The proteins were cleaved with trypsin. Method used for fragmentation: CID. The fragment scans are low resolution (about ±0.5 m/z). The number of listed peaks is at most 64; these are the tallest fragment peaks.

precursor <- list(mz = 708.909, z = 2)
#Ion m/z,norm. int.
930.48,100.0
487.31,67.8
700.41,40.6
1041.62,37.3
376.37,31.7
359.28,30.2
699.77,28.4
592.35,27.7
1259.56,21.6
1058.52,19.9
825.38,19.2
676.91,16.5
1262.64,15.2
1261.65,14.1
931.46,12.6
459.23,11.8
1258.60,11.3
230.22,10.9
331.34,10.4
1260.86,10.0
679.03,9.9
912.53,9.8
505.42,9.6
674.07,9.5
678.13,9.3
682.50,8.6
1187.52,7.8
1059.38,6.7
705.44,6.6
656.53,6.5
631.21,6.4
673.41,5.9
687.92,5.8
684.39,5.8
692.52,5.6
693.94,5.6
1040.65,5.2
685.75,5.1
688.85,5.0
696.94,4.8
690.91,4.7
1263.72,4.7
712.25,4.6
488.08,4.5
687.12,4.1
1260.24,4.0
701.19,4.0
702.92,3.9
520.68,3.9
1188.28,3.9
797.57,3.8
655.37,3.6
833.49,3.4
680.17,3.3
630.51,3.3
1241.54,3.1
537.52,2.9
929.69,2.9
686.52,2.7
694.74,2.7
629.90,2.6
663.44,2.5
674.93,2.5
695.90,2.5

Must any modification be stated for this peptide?
Yes, a TMT 6/10/11-plex tag on the N-terminus and a TMT 6/10/11-plex tag on K8.

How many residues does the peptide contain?
Number of residues: 8.

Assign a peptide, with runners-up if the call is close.
[+229.1629]-EQPQLSEK[+229.1629]
Probability correct: 99%

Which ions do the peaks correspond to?
376.37	y1
505.42	y2
592.35	y3
705.44	y4
833.49	y5
930.48	y6
1058.52	y7
359.28	b1
487.31	b2
712.25	b4
825.38	b5
912.53	b6
1041.62	b7
1040.65	y7-H2O
331.34	a1
459.23	a2
684.39	a4
797.57	a5
699.77	p-H2O++
931.46	y6 M+1
1059.38	y7 M+1

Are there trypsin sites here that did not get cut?
No missed cleavages.

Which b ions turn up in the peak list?
b1, b2, b4, b5, b6 and b7.

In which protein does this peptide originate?
G protein-regulated inducer of neurite outgrowth 1 (Gprin1, Q3UNH4), residues 588 to 595.